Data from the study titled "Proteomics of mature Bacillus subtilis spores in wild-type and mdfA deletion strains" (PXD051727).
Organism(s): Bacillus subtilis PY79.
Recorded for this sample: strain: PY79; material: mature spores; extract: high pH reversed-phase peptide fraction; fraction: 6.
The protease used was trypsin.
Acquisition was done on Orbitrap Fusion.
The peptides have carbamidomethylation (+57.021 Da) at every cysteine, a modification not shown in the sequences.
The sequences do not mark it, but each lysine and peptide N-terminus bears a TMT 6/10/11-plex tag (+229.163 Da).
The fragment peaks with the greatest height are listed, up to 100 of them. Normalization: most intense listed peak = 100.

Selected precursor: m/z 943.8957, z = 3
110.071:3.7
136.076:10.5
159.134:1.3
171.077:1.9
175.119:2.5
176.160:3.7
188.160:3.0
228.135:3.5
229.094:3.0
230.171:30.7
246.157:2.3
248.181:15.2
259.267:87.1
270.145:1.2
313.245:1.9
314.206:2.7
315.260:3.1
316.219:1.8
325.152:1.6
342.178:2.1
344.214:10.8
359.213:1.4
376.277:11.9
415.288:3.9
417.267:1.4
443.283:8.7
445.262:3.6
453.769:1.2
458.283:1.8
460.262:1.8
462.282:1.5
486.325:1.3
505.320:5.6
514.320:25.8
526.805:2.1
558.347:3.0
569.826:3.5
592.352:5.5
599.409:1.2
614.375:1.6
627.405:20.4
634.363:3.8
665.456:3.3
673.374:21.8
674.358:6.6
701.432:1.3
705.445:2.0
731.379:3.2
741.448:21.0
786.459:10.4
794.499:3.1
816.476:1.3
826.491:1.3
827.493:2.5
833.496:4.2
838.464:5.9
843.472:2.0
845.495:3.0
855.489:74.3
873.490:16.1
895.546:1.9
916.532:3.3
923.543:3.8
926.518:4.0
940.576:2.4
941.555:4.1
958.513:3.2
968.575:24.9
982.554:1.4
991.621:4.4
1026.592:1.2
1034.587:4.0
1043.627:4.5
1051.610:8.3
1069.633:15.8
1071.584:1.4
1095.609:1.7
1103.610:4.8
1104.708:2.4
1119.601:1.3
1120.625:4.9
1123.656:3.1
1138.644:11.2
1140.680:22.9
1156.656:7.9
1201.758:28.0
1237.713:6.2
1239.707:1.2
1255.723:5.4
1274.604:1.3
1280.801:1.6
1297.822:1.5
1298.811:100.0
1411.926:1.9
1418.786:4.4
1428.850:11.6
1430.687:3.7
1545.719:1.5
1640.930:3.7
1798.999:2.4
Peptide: NVALNNLTSVYIPPIKEEK
Est. probability: 99%
Modified residues: only the fixed ones
Molecular formula: C121[13C]12H220N27[15N]3O36
Theoretical neutral mass: 2828.6620 Da
Bond coverage: 17 of 18
Organism: Bacillus subtilis
Precursor neutral mass: 2828.665 Da
Residues whose order the peaks leave open: T8-S9
Peak annotations: 376.277 (y1); 505.320 (y2); 634.363 (y3); 991.621 (y4); 1104.708 (y5); 1201.758 (y6); 1298.811 (y7); 344.214 (b1); 443.283 (b2); 514.320 (b3); 627.405 (b4); 741.448 (b5); 855.489 (b6); 968.575 (b7); 1156.656 (b9); 1255.723 (b10); 1418.786 (b11); 1280.801 (y7-H2O); 838.464 (b6-NH3); 1051.610 (b8-H2O); 1138.644 (b9-H2O); 1237.713 (b10-H2O); 316.219 (a1); 415.288 (a2); 486.325 (a3); 599.409 (a4); 827.493 (a6); 940.576 (a7); 228.135 (internal-LN); 229.094 (internal-NN); 342.178 (internal-LNN); 665.456 (internal-PPIK); 794.499 (internal-PPIKE); 826.491 (internal-PIKEE); 923.543 (internal-PPIKEE); 136.076 (Imm-Y); 230.171 (tag ion)